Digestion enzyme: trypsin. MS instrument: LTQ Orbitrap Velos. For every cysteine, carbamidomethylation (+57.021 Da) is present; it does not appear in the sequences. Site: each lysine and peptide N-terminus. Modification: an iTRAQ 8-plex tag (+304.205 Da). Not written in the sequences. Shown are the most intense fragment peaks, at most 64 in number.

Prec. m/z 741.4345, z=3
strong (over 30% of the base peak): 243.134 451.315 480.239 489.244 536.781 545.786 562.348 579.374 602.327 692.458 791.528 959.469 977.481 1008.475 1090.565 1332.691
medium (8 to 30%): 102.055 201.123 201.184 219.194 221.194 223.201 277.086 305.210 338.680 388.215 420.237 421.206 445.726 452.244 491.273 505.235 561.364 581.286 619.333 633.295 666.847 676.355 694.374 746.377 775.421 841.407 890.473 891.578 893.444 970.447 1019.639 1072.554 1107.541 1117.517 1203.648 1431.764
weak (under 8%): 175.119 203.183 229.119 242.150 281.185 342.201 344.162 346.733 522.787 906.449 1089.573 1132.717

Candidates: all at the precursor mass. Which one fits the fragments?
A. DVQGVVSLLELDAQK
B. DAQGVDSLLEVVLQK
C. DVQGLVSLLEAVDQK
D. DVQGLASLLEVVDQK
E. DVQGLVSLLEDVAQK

Option B: DAQGVDSLLEVVLQK. Ion matches (b and y): 3 for A, 17 for B, 3 for C, 3 for D and 3 for E.

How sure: firm
Identified fragments: y1 +K at 451.315; y2 +Q at 579.374; y3 +L at 692.458; y3²⁺ at 346.733; y4 +V at 791.528; y6 +EV at 1019.639; y7 +L at 1132.717; b1 +D at 420.237; b2 +A at 491.273; b3 +Q at 619.333; b4 +G at 676.355; b5 +V at 775.421; b7 +DS at 977.481; b8 +L at 1090.565; b9 +L at 1203.648; b10 +E at 1332.691; b11 +V at 1431.764; y2-H2O at 561.364; y2-NH3 at 562.348; b7-H2O at 959.469; b8-H2O at 1072.554; internal SL at 201.123; internal EV at 229.119; internal LQ at 242.150; internal LE at 243.134; internal LEV at 342.201; imm(E) at 102.055; cleaved tag at 305.210